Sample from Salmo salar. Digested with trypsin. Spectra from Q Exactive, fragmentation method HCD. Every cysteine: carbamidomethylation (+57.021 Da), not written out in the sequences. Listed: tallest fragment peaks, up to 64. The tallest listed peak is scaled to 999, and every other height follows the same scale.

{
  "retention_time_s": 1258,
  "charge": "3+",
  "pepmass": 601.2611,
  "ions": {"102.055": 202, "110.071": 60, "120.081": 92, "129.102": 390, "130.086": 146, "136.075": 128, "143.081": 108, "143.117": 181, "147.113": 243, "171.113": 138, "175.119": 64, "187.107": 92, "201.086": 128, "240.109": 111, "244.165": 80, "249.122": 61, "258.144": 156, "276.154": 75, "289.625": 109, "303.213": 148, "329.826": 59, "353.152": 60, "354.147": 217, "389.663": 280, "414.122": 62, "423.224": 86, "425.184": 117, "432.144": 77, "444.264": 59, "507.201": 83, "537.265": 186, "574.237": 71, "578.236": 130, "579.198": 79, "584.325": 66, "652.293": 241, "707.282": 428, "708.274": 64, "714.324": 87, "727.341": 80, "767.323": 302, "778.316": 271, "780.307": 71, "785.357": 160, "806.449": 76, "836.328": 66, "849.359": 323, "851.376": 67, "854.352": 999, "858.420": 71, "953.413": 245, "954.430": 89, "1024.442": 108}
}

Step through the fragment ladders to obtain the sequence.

The uncharged mass of the precursor at m/z 601.2611 (3+) is 1800.761 Da.

y series, C-terminal end first, starting from the mass of water plus a proton (19.018):
y1 147.113: +128.095 = K
y2 276.154: +129.041 = E
y3 423.224: +147.070 = F
y4 537.265: +114.041 = N
y5 652.293: +115.028 = D
y6 767.323: +115.030 = D
y7 854.352: +87.029 = S
y8 953.413: +99.061 = V
y9 1024.442: +71.029 = A
Spacing between the final y ion and MH+: 777.33 = an unresolved gap

b ladder (N-terminus first), start = proton (1.007):
b(n) 507.201: +506.194 = an unresolved gap
b(n) 578.236: +71.035 = A
b(n) 707.282: +129.046 = E
b(n) 778.316: +71.034 = A
b(n) 849.359: +71.043 = A

Sequence with mass gaps: <506.194>AEAAVSDDNFEK.

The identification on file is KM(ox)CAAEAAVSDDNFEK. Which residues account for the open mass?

KM(ox)C(cam)A weighs 506.198, for the gap of 506.194.
Calculated mass 1800.766 Da; observed 1800.761 Da.

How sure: 99%
Assigned peaks: 102.055 = E immonium; 120.081 = F immonium; 129.102 = y1-H2O; 130.086 = y1-NH3; 143.081 = int. AA; 143.117 = int. AV-CO; 147.113 = y1; 171.113 = int. AV; 187.107 = int. VS; 201.086 = int. AE; 258.144 = y2-H2O; 276.154 = y2; 289.625 = b5^2; 354.147 = b6^2; 389.663 = b7^2; 423.224 = y3; 425.184 = b8^2; 507.201 = b4; 537.265 = y4; 578.236 = b5; 652.293 = y5; 707.282 = b6; 714.324 = b7-CH4SO; 767.323 = y6; 778.316 = b7; 785.357 = b8-CH4SO; 836.328 = y7-H2O; 849.359 = b8; 854.352 = y7; 953.413 = y8; 1024.442 = y9